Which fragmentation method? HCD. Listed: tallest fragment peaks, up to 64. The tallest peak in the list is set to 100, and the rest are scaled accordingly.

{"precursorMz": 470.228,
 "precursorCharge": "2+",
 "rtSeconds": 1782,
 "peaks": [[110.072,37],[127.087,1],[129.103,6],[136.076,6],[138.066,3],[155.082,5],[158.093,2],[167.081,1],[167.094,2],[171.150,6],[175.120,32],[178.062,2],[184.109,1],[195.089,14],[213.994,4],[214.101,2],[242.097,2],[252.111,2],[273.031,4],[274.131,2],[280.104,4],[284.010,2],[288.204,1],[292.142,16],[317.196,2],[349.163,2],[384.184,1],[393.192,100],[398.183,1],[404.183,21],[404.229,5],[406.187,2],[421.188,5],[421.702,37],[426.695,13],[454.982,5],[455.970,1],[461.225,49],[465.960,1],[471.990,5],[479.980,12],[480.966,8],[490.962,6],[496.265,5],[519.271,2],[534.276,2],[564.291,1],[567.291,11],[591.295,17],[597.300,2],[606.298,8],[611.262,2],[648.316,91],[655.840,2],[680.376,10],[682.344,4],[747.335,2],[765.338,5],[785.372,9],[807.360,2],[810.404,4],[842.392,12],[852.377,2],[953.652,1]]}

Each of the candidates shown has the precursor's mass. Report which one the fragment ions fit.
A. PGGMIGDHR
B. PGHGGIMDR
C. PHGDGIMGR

Candidate B: PGHGGIMDR. b and y ion matches: 8 for A, 15 for B and 6 for C.

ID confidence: secure, 99%
Identified fragments:
110.072 → imm(H)
127.087 → a2
155.082 → b2
158.093 → y1-NH3
167.094 → int GH-CO
175.120 → y1
195.089 → int GH
252.111 → int GHG
274.131 → b3-H2O
292.142 → b3
349.163 → b4
384.184 → y7-H2O²⁺
393.192 → y7²⁺
406.187 → b5
421.188 → y3
421.702 → y8²⁺
461.225 → precursor-H2O²⁺
519.271 → b6
534.276 → y4
591.295 → y5
648.316 → y6
765.338 → b8
785.372 → y7
842.392 → y8